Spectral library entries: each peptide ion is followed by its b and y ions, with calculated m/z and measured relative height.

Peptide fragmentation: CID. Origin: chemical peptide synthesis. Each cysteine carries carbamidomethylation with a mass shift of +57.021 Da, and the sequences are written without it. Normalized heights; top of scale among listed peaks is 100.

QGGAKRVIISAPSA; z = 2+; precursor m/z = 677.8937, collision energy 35
243.1088	2	b3
274.1397	53	y3
314.1459	2	b4
345.1768	8	y4
349.2088	2	b7²⁺
405.7509	2	b8²⁺
432.2089	9	y5
442.2408	5	b5
457.2769	6	y9²⁺
462.2929	4	b9²⁺
521.3244	11	y10²⁺
541.3275	21	b11²⁺
545.2930	19	y6
585.3537	21	y12²⁺
598.3420	23	b6
633.3699	100	b13²⁺
658.3770	9	y7
697.4104	4	b7
757.4454	4	y8
810.4944	13	b8
913.5466	5	y9
923.5785	30	b9
1010.6105	7	b10
1041.6415	3	y10
1081.6477	53	b11
1112.6786	1	y11
1169.7001	6	y12
1178.7004	1	b12
1226.7216	1	y13

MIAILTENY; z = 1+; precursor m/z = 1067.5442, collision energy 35
296.1241	1	y2
316.1689	10	b3
425.1667	6	y3
429.2530	53	b4
526.2144	31	y4
542.3371	70	b5
639.2985	68	y5
643.3848	55	b6
752.3825	55	y6
772.4274	100	b7
823.4196	42	y7
886.4703	100	b8
936.5037	4	y8

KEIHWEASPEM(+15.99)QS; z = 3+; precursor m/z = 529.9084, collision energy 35
186.1181	1	b3²⁺
234.1084	6	y2
254.6475	1	b4²⁺
258.1448	1	b2
347.6872	2	b5²⁺
371.2289	1	b3
381.1439	4	y3
412.2085	11	b6²⁺
447.7271	9	b7²⁺
491.2431	26	b8²⁺
508.2878	9	b4
539.7695	4	b9²⁺
604.2908	31	b10²⁺
607.2392	3	y5
609.2482	1	y10²⁺
677.8085	100	b11²⁺
694.2712	2	y6
694.3671	2	b5
730.3115	2	y12²⁺
741.8377	51	b12²⁺
765.3083	1	y7
823.4097	1	b6
894.3510	1	y8
894.4468	1	b7
981.4789	3	b8
1078.5316	1	b9
1080.4303	1	y9
1207.5742	1	b10
1217.4891	1	y10
1354.6096	1	b11

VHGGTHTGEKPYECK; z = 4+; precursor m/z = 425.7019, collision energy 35
147.1128	1	y1
154.0754	1	y2²⁺
176.0924	1	b4²⁺
197.0996	1	b6³⁺
218.5967	1	y3²⁺
237.1346	29	b2
275.4706	1	y6³⁺
294.1561	2	b3
295.1457	8	b6²⁺
300.1283	1	y4²⁺
307.1435	6	y2
318.4847	1	y7³⁺
335.5018	1	b10³⁺
337.4919	1	y8³⁺
345.6695	5	b7²⁺
348.6547	14	y5²⁺
351.1775	2	b4
371.1745	6	y9³⁺
374.1803	2	b8²⁺
412.7022	32	y6²⁺
416.8608	100	y10³⁺
422.2072	1	b12³⁺
436.1860	3	y3
450.5433	2	y11³⁺
452.2252	3	b5
465.2213	4	b13³⁺
488.5576	84	y13³⁺
502.7491	6	b10²⁺
505.7342	14	y8²⁺
518.5649	13	b14³⁺
534.2440	30	y14³⁺
551.2755	1	b11²⁺
556.2581	21	y9²⁺
589.2841	2	b6
599.2494	2	y4
624.7875	1	y10²⁺
632.8071	1	b12²⁺
675.3113	1	y11²⁺
690.3318	1	b7
696.3021	5	y5
697.3284	3	b13²⁺
703.8221	1	y12²⁺
732.3328	1	y13²⁺
747.3533	1	b8
777.3437	1	b14²⁺
824.3971	1	y6
876.3959	1	b9
1010.4612	1	y8

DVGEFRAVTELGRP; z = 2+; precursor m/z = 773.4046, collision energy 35
272.1241	1	b3
272.1717	1	y2
329.1932	1	y3
386.2216	1	y7²⁺
388.1903	1	b7²⁺
401.1667	1	b4
442.2773	8	y4
488.2484	1	b9²⁺
499.7907	1	y9²⁺
548.2351	1	b5
552.7697	1	b10²⁺
571.3198	1	y5
573.3250	20	y10²⁺
609.3117	1	b11²⁺
637.8224	1	b12²⁺
637.8462	1	y11²⁺
666.3569	2	y12²⁺
672.3675	3	y6
704.3362	3	b6
715.8730	100	b13²⁺
715.8912	100	y13²⁺
775.3734	1	b7
842.4730	5	y8
874.4418	2	b8
975.4894	1	b9
998.5742	1	y9
1104.5320	9	b10
1145.6426	1	y10
1217.6161	2	b11
1274.6376	1	b12
1274.6852	1	y11
1331.7067	1	y12
1430.7386	1	b13
1430.7750	1	y13

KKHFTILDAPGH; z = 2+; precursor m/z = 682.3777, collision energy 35
213.0982	9	y2
257.1972	12	b2
310.1510	48	y3
378.2318	1	b6²⁺
381.1881	56	y4
394.2561	5	b3
485.7533	4	y9²⁺
496.2150	22	y5
541.3245	20	b4
554.2827	45	y10²⁺
576.3322	3	b10²⁺
604.8430	12	b11²⁺
609.2991	48	y6
618.3302	50	y11²⁺
642.3722	25	b5
722.3832	12	y7
755.4563	24	b6
823.4308	33	y8
868.5403	15	b7
970.4993	35	y9
983.5673	100	b8
1054.6044	78	b9
1107.5582	52	y10
1151.6571	3	b10
1208.6786	46	b11
1235.6531	5	y11

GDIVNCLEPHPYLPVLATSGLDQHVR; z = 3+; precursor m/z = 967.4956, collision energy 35
274.1874	1	y2
286.1397	2	b3
385.2082	2	b4
411.2463	5	y3
456.2383	2	y8²⁺
499.2511	6	b5
506.7621	6	y9²⁺
539.3049	15	y4
542.2807	8	y10²⁺
568.2637	1	b10²⁺
598.8228	12	y11²⁺
616.7900	4	b11²⁺
648.3569	2	y12²⁺
654.3318	16	y5
659.2817	7	b6
696.8834	10	y13²⁺
698.3217	2	b12²⁺
753.4254	9	y14²⁺
754.8638	6	b13²⁺
767.4158	15	y6
772.3658	10	b7
803.3901	7	b14²⁺
824.4373	34	y7
834.9570	9	y15²⁺
852.9243	10	b15²⁺
883.4834	20	y16²⁺
901.4084	32	b8
909.4664	9	b16²⁺
911.4694	33	y8
944.9849	33	b17²⁺
952.0129	14	y17²⁺
995.5088	6	b18²⁺
998.4612	2	b9
1000.5392	100	y18²⁺
1012.5170	36	y9
1039.0248	9	b19²⁺
1065.0605	16	y19²⁺
1067.5355	3	b20²⁺
1083.5542	23	y10
1121.6025	29	y20²⁺
1124.0775	7	b21²⁺
1135.5200	8	b10
1181.5911	15	b22²⁺
1196.6382	17	y11
1201.6179	24	y21²⁺
1245.6204	6	b23²⁺
1258.6394	54	y22²⁺
1295.7067	5	y12
1308.1736	6	y23²⁺
1314.1498	12	b24²⁺
1363.6840	21	b25²⁺
1364.7156	8	y24²⁺
1392.7594	15	y13
1395.6361	3	b12
1422.2291	1	y25²⁺
1505.8435	2	y14
1508.7202	13	b13
1605.7729	1	b14
1668.9067	1	y15
1704.8414	3	b15
1765.9596	6	y16
1817.9254	1	b16
1888.9625	1	b17

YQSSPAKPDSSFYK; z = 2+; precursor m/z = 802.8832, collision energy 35
292.1292	16	b2
310.1761	12	y2
379.1612	3	b3
381.6927	1	b7²⁺
430.2191	9	b8²⁺
457.2445	6	y3
466.1932	9	b4
486.2453	1	y8²⁺
521.7639	1	y9²⁺
544.2766	4	y4
563.2460	1	b5
570.2902	11	y10²⁺
574.7646	1	b11²⁺
613.8062	14	y11²⁺
631.3086	69	y5
634.2831	9	b6
657.3223	43	y12²⁺
721.3515	17	y13²⁺
746.3356	4	y6
762.3781	27	b7
843.3883	100	y7
859.4308	1	b8
971.4833	17	y8
974.4578	57	b9
1042.5204	9	y9
1061.4899	2	b10
1139.5731	98	y10
1148.5219	3	b11
1226.6052	20	y11
1295.5902	23	b12
1313.6372	51	y12
1441.6958	3	y13
1458.6536	21	b13

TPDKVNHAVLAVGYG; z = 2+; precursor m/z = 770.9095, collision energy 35
239.1026	2	y2
296.1241	3	y3
314.1347	1	b3
395.1925	7	y4
432.2221	1	b8²⁺
442.2296	2	b4
466.2296	5	y5
481.7563	3	b9²⁺
538.2984	7	b10²⁺
541.2980	3	b5
550.2984	1	y11²⁺
573.8170	35	b11²⁺
579.3137	8	y6
614.3458	12	y12²⁺
623.3511	100	b12²⁺
651.8619	45	b13²⁺
655.3409	3	b6
671.8593	4	y13²⁺
678.3821	6	y7
720.3857	2	y14²⁺
733.3936	96	b14²⁺
749.4192	7	y8
792.3999	4	b7
863.4370	5	b8
886.4781	3	y9
962.5054	20	b9
1000.5211	2	y10
1075.5895	16	b10
1099.5895	1	y11
1146.6266	17	b11
1227.6844	1	y12
1245.6949	4	b12
1302.7164	2	b13
1342.7114	1	y13

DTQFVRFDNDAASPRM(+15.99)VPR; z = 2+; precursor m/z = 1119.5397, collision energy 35
345.1405	1	b3
371.2401	1	y3
492.2089	1	b4
518.2755	1	y4
558.2849	1	y10²⁺
591.2773	1	b5
615.3064	1	y11²⁺
655.2940	1	b11²⁺
674.3766	1	y5
690.8126	1	b12²⁺
734.3286	1	b13²⁺
746.3541	1	y13²⁺
747.3784	2	b6
771.4294	2	y6
824.4047	1	y14²⁺
858.4614	1	y7
873.9388	1	y15²⁺
894.4468	9	b7
929.4985	1	y8
934.4232	1	b16²⁺
947.4730	1	y16²⁺
983.9575	8	b17²⁺
1000.5356	63	y9
1009.4738	100	b8
1011.5023	5	y17²⁺
1032.4838	27	b18²⁺
1062.0261	55	y18²⁺
1115.5626	1	y10
1123.5167	8	b9
1229.6056	26	y11
1238.5437	56	b10
1309.5808	2	b11
1344.6324	1	y12
1380.6179	3	b12
1467.6499	2	b13
1491.7009	1	y13
1564.7026	1	b14
1720.8038	2	b15
1867.8392	1	b16
1966.9076	1	b17

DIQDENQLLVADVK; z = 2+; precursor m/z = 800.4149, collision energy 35
229.1183	1	b2
246.1812	15	y2
357.1768	11	b3
361.2082	26	y3
432.2453	88	y4
443.2738	1	y8²⁺
472.2038	6	b4
500.2953	1	y9²⁺
531.3137	74	y5
564.8166	1	y10²⁺
601.2464	15	b5
622.3301	1	y11²⁺
644.3978	43	y6
686.3594	100	y12²⁺
715.2893	6	b6
742.9014	4	y13²⁺
757.4818	30	y7
843.3479	15	b7
885.5404	14	y8
956.4319	24	b8
999.5833	42	y9
1069.5160	45	b9
1128.6259	14	y10
1168.5845	76	b10
1239.6216	33	b11
1243.6528	47	y11
1354.6486	14	b12
1371.7114	4	y12
1453.7169	17	b13

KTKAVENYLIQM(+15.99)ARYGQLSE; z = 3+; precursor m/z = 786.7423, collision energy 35
230.1499	1	b2
235.0925	4	y2
329.2001	1	b6²⁺
348.1765	5	y3
358.2449	1	b3
386.2216	1	b7²⁺
429.2820	1	b4
462.2327	1	y8²⁺
467.7533	1	b8²⁺
476.2351	2	y4
524.2953	5	b9²⁺
528.3504	4	b5
533.2566	3	y5
535.7504	1	y9²⁺
580.8373	11	b10²⁺
599.7797	3	y10²⁺
644.8666	9	b11²⁺
656.3217	7	y11²⁺
657.3930	5	b6
696.3199	13	y6
712.8638	6	y12²⁺
718.3843	15	b12²⁺
753.9029	10	b13²⁺
771.4359	2	b7
794.3954	1	y13²⁺
831.9534	46	b14²⁺
851.4169	1	y14²⁺
852.4210	10	y7
913.4851	22	b15²⁺
915.9382	2	y15²⁺
923.4581	15	y8
934.4993	3	b8
941.9958	18	b16²⁺
965.4724	1	y16²⁺
1000.9910	1	y17²⁺
1006.0251	88	b17²⁺
1047.5834	7	b9
1062.5671	100	b18²⁺
1065.0385	4	y18²⁺
1070.4935	8	y9
1106.0831	16	b19²⁺
1115.5623	4	y19²⁺
1160.6674	6	b10
1198.5521	9	y10
1288.7260	2	b11
1311.6361	4	y11
1424.7202	1	y12
1435.7614	1	b12
1506.7985	1	b13
1662.8995	1	b14

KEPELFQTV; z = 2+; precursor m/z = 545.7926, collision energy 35
219.1339	24	y2
258.1448	6	b2
299.1658	1	b5²⁺
347.1925	19	y3
355.1976	1	b3
372.7000	1	b6²⁺
436.7292	5	b7²⁺
484.2402	13	b4
487.2531	100	b8²⁺
494.2609	29	y4
597.3243	53	b5
607.3450	9	y5
736.3876	1	y6
744.3926	43	b6
833.4404	30	y7
872.4512	54	b7
962.4829	1	y8
973.4989	16	b8